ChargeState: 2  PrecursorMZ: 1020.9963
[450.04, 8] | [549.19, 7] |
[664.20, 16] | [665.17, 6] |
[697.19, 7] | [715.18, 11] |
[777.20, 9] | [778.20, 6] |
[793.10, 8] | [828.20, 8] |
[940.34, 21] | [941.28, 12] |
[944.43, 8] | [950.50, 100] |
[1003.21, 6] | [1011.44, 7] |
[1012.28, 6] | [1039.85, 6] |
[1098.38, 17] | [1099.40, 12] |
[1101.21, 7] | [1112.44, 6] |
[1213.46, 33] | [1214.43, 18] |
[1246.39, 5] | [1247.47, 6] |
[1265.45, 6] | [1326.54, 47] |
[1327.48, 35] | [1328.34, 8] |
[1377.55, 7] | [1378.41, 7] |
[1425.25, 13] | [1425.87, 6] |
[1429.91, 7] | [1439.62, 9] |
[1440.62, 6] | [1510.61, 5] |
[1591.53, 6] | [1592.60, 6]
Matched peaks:
y4+ 450.04
y5+ +V 549.19
y6+ +D 664.20
y7+ +L 777.20
y8+ +Y 940.34
y9+ +A 1011.44
y10+ +S 1098.38
y11+ +D 1213.46
y12+ +L 1326.54
y13+ +I 1439.62
y14+ +A 1510.61
b7+ 715.18
b8+ +L 828.20
b13+ 1377.55
b15+ +DV 1591.53
b7-H2O+ 697.19
b12-H2O+ 1246.39
b12-NH3+ 1247.47
y6+ isotope 665.17
y7+ isotope 778.20
y8+ isotope 941.28
y10+ isotope 1099.40
y11+ isotope 1214.43
y12+ isotope 1327.48
b13+ isotope 1378.41
y13+ isotope 1440.62
b15+ isotope 1592.60
Sequence: ATDQDAILDSAYLDVAGFR
Conf.: confident
Alternative assignments: -
Modified residues: none; Molecular formula: C89H137N23O32; Measured neutral mass: 2039.978 Da; Specificity: one end was not made by the enzyme

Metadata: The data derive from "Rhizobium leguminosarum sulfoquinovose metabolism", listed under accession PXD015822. Taxon: Rhizobium cf. leguminosarum. The sample: material: whole cell lysate; treatment: sulfoquinovose. Peptides were produced with trypsin as the protease. Acquired on LTQ Orbitrap Elite with CID. Low-resolution MS/MS; allow 0.5 m/z on fragment masses.